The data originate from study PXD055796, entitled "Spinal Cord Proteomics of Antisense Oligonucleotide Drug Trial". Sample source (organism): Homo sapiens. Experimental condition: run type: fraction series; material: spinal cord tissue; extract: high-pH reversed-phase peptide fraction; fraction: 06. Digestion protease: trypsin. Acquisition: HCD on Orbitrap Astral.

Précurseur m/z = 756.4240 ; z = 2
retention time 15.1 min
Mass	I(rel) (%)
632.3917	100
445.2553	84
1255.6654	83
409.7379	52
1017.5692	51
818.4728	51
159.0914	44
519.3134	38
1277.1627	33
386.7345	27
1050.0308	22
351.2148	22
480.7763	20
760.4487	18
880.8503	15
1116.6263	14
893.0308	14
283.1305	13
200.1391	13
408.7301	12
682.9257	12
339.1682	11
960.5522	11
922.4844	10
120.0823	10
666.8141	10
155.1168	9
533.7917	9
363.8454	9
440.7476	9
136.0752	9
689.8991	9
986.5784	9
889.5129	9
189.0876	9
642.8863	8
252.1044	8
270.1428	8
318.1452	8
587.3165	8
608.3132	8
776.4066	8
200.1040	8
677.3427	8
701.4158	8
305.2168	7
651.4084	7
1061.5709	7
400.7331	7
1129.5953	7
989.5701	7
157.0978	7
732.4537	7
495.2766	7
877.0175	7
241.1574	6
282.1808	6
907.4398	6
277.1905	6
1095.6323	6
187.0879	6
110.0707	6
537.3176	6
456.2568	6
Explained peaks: [(283.1305, "y2"), (495.2766, "y4"), (519.3134, "b2"), (632.3917, "b3"), (818.4728, "b4"), (889.5129, "b5"), (960.5522, "b6"), (1017.5692, "b7"), (1116.6263, "b8"), (989.5701, "a7"), (200.1040, "internal AAG"), (136.0752, "imm Y"), (159.0914, "imm W"), (305.2168, "tag ion")]
Sequence: (+304.21)-VDIWAAGVITY
ID confidence: almost certain
Competing matches: none
PTMs: a TMTpro tag on the N-terminus; Elemental formula: C66[13C]7H111N13[15N]2O19; Bonds covered: 8 of 10; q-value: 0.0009; Cleavage: one end was not made by the enzyme; Order not fixed by the main ion series: V1-D2, T10-Y11